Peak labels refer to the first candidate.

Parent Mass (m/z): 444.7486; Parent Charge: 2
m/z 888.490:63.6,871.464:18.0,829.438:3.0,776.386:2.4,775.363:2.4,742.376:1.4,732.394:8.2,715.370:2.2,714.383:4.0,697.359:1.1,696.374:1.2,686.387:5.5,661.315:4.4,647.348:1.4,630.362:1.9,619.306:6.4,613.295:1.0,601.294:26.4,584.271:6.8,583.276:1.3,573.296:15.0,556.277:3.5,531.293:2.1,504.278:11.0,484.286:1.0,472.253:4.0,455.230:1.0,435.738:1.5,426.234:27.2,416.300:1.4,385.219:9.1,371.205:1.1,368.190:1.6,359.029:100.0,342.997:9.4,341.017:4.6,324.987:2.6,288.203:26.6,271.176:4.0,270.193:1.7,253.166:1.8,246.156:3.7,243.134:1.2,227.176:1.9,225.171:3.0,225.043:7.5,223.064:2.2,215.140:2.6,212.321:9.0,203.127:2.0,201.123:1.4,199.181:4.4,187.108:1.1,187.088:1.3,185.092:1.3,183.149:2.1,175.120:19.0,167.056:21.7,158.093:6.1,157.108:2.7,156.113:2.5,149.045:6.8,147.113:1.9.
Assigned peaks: 175.120 (y1 +R) | 288.203 (y2 +L) | 504.278 (y4 +SE) | 619.306 (y5 +D) | 732.394 (y6 +L) | 270.193 (b2 +RL) | 385.219 (b3 +D) | 472.253 (b4 +S) | 601.294 (b5 +E) | 714.383 (b6 +L) | 157.108 (y1-H2O) | 158.093 (y1-NH3) | 271.176 (y2-NH3) | 715.370 (y6-NH3) | 253.166 (b2-NH3) | 368.190 (b3-NH3) | 455.230 (b4-NH3) | 584.271 (b5-NH3) | 696.374 (b6-H2O) | 697.359 (b6-NH3) | 573.296 (a5) | 686.387 (a6) | 888.490 (prec)
Ranking:
1. RLDSELR	99%
Mods: none
Molecular formula: C36H65N13O13
Calculated monoisotopic mass: 887.4825 Da
Backbone bonds with an ion: 6 of 6
Specificity: one end was not made by the enzyme

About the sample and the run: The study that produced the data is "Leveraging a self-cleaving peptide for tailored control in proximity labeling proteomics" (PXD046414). The analysed material came from Homo sapiens. The sample: material: cells; extract: streptavidin pull-down of biotinylated proteins. Peptides were generated by digestion with trypsin. Acquired on Q Exactive HF. Processing: isotope clusters collapsed and converted to charge 1; other peaks left as measured.